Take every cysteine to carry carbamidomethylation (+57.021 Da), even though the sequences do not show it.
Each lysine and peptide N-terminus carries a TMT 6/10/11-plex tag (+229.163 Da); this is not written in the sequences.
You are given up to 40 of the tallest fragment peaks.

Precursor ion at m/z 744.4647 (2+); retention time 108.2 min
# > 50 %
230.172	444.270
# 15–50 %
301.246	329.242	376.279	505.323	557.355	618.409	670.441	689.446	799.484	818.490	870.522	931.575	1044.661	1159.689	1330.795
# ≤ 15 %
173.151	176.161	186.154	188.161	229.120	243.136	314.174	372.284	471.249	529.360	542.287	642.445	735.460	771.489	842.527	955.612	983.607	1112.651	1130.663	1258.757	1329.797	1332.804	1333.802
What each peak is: 376.279 is y1, 505.323 is y2, 618.409 is y3, 689.446 is y4, 818.490 is y5, 931.575 is y6, 1044.661 is y7, 1159.689 is y8, 329.242 is b1, 444.270 is b2, 557.355 is b3, 670.441 is b4, 799.484 is b5, 870.522 is b6, 983.607 is b7, 1112.651 is b8, 301.246 is a1, 529.360 is a3, 642.445 is a4, 771.489 is a5, 842.527 is a6, 955.612 is a7, 735.460 is precursor-H2O++, 229.120 is internal DL, 243.136 is internal IE, 314.174 is internal IEA, 471.249 is internal DLIE, 230.172 is whole tag
ID: VDLIEAIEK
P(correct): 99%
Lower-ranked matches: none in contention
Precursor mass error: +9.1 ppm; Share of listed intensity explained: 88%; Backbone bonds with an ion: 8 of 8; Measured neutral mass: 1486.915 Da

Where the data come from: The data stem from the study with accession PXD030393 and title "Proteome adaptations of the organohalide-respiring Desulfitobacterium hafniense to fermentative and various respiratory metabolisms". Origin (species): Desulfitobacterium hafniense DCB-2. Enzymatic digestion was performed using trypsin. Setup: Orbitrap Fusion Lumos, HCD.